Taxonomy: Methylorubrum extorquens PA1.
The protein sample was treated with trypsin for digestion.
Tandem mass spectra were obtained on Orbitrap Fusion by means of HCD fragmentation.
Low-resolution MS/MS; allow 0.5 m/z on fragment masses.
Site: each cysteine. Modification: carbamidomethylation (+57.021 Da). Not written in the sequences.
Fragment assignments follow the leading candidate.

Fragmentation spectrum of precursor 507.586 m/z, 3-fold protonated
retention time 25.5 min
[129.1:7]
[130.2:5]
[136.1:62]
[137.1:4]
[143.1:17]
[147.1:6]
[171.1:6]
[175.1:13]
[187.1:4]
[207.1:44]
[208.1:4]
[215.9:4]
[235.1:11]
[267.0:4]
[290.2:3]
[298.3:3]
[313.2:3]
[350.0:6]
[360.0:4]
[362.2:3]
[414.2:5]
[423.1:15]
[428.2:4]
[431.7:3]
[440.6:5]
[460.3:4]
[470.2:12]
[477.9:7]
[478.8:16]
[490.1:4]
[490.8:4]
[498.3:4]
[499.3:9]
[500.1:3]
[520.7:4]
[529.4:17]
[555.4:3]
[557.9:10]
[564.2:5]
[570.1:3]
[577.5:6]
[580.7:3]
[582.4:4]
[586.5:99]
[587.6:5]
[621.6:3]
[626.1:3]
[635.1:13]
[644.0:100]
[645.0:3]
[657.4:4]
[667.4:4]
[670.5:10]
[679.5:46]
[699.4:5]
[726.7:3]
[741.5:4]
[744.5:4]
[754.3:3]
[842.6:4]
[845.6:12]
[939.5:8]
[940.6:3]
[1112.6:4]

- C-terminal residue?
  The residue is arginine (R).

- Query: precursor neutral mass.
  A neutral mass of 1519.736 Da follows from (m/z − 1.00728) × 3.

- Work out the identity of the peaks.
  {"136.1": "imm Y", "175.1": "y(1)", "207.1": "a(2)", "235.1": "b(2)", "290.2": "y(2)", "350.0": "b(3)", "428.2": "y(3)-18", "470.2": "y(8)-18^2 or y(8)-17^2", "478.8": "y(8)^2", "529.4": "y(9)^2 or b(11)-18^2", "557.9": "y(10)^2", "586.5": "y(11)^2", "635.1": "y(12)-18^2", "644.0": "y(12)^2", "670.5": "y(13)-18^2 or y(5)-17", "679.5": "y(13)^2"}

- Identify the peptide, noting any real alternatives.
  YADGGTPTAQLRDR
Match confidence: 0.99

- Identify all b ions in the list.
  b2 and b3.

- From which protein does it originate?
  Succinate dehydrogenase flavoprotein subunit (sdhA, Q84FZ3), residues 460 to 473 (not unique: other genes encoding it, 1).